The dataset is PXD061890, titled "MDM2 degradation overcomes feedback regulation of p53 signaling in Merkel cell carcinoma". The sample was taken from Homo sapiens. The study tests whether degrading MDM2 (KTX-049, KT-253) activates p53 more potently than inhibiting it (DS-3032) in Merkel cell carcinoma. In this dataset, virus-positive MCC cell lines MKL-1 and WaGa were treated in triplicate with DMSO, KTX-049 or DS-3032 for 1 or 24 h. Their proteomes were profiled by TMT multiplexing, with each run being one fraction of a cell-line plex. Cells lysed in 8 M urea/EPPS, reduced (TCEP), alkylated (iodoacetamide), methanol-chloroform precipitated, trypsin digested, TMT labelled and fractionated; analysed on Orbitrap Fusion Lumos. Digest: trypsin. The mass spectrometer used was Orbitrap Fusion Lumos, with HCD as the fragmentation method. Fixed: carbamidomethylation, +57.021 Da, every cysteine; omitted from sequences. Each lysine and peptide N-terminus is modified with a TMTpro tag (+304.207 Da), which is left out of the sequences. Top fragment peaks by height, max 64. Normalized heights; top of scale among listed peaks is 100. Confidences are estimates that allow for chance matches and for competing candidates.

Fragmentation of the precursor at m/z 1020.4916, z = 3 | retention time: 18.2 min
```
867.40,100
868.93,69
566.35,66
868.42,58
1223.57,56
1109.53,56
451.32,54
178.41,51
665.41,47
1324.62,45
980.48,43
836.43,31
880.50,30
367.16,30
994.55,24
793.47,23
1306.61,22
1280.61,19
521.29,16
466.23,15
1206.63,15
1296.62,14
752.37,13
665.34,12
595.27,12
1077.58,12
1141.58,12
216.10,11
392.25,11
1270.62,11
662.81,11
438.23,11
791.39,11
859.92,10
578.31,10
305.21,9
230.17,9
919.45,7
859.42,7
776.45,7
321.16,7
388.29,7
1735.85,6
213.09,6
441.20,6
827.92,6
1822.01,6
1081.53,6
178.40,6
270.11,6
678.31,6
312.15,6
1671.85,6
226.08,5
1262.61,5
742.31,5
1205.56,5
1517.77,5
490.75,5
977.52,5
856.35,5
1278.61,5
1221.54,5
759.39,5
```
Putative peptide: SEGSSDLENTPGPDVEM(ox)NSQVDK (prob. 99%)
Modified residues: oxidation on M17 | Elemental formula: C113[13C]14H205N29[15N]4O51S | Calculated mass: 3058.4534 Da | Matched intensity: 85% | Backbone bonds with an ion: 19 of 22 | Neutral mass: 3058.453 Da | Stretches of unproven order: P11-G12, P13-V15
Peak labels:
```
867.40,100 b6
868.93,69 y13^2 isotope
566.35,66 y2
868.42,58 y13^2
1223.57,56 b9
1109.53,56 b8
451.32,54 y1
178.41,51 none
665.41,47 y3
1324.62,45 b10
980.48,43 b7
836.43,31 y13-CH4SO^2
880.50,30 y5
367.16,30 int PGPD
994.55,24 y6
793.47,23 y4
1306.61,22 b10-H2O
1280.61,19 none
521.29,16 b2
466.23,15 int PGPDV
1206.63,15 y8-CH4SO
1296.62,14 a10
752.37,13 b5
665.34,12 b4
595.27,12 int PGPDVE
1077.58,12 y7-CH4SO
1141.58,12 y7
216.10,11 int NT
392.25,11 b1
1270.62,11 y8
662.81,11 none
438.23,11 none
791.39,11 y11^2
859.92,10 y13-NH3^2
578.31,10 b3
305.21,9 whole tag
230.17,9 none
919.45,7 none
859.42,7 y13-H2O^2
776.45,7 y4-NH3
321.16,7 none
388.29,7 none
1735.85,6 y13
213.09,6 int PD
441.20,6 int PDVE
827.92,6 none
1822.01,6 none
1081.53,6 a8
178.40,6 none
270.11,6 int GPD
678.31,6 none
312.15,6 int PDV
1671.85,6 y13-CH4SO
226.08,5 none
1262.61,5 none
742.31,5 none
1205.56,5 b9-H2O
1517.77,5 y11-CH4SO
490.75,5 none
977.52,5 y6-NH3
856.35,5 none
1278.61,5 none
1221.54,5 none
759.39,5 y11-CH4SO^2
```